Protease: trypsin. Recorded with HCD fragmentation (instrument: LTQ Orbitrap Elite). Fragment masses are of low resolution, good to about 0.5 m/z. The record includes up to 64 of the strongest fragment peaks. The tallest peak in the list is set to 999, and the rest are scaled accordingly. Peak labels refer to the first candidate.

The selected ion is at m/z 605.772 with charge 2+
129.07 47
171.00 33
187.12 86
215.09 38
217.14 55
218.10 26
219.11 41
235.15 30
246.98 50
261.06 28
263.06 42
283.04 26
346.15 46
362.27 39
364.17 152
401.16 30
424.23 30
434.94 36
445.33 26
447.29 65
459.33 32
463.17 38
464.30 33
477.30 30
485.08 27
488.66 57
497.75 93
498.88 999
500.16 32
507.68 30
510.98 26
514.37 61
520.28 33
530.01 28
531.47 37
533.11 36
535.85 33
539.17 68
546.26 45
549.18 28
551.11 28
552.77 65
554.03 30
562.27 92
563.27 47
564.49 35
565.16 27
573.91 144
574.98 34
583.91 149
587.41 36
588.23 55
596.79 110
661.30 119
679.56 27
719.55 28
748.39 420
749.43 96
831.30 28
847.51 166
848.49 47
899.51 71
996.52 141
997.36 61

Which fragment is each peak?
447.29 y4, 562.27 y5 +D, 661.30 y6 +V, 748.39 y7 +S, 847.51 y8 +V, 424.23 y8++, 497.75 y9++ +M[Oxidation], 217.14 b2 +TD, 364.17 b3 +M[Oxidation], 463.17 b4 +V, 346.15 b3-H2O, 596.79 precursor-H2O++, 749.43 y7 13C, 848.49 y8 13C

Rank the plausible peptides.
TDM[Oxidation]VSVDNASR
Match confidence: high, 99%
Could also be: none